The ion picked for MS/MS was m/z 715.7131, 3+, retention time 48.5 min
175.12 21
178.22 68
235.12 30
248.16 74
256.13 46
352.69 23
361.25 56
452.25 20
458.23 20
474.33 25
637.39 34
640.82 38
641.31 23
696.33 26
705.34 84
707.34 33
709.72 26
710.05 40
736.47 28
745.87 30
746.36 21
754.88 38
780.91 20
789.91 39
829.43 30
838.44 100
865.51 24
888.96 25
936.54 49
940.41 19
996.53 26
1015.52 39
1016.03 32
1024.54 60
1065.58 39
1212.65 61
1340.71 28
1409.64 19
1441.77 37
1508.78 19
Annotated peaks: 248.16 = y2 +TK | 361.25 = y3 +L | 474.33 = y4 +I | 637.39 = y5 +Y | 736.47 = y6 +V | 865.51 = y7 +E | 936.54 = y8 +A | 1065.58 = y9 +E | 1212.65 = y10 +F | 1340.71 = y11 +Q | 1441.77 = y12 +T | 789.91 = y13++ +H | 838.44 = y14++ +P | 888.96 = y15++ +T | 1024.54 = y18++ +GTI | 256.13 = b3 +PGT | 352.69 = b7++ | 640.82 = b12++ | 1409.64 = b13 +E | 705.34 = b13++ | 754.88 = b14++ +V | 780.91 = y13-H2O++ | 829.43 = y14-H2O++ | 1015.52 = y18-H2O++ | 1016.03 = y18-NH3++ | 452.25 = b5-H2O | 458.23 = b9-H2O++ | 696.33 = b13-H2O++ | 745.87 = b14-H2O++ | 746.36 = b14-NH3++ | 709.72 = parent-H2O+++ | 710.05 = parent-NH3+++ | 235.12 = internal-PH
Possible identities: {"PGTITPHTQFEAEVYILTK": "very high"}
PTMs: none; Elemental formula: C99H153N23O30; Error: +1.0 ppm; Measured neutral mass: 2144.117 Da

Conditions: The analysed material came from Pyropia haitanensis. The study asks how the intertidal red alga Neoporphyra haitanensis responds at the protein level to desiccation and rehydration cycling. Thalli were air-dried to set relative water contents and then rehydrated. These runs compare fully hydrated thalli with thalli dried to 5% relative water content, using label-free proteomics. The protease used was trypsin. Fragmentation was carried out by HCD, with Orbitrap Fusion Lumos as the instrument.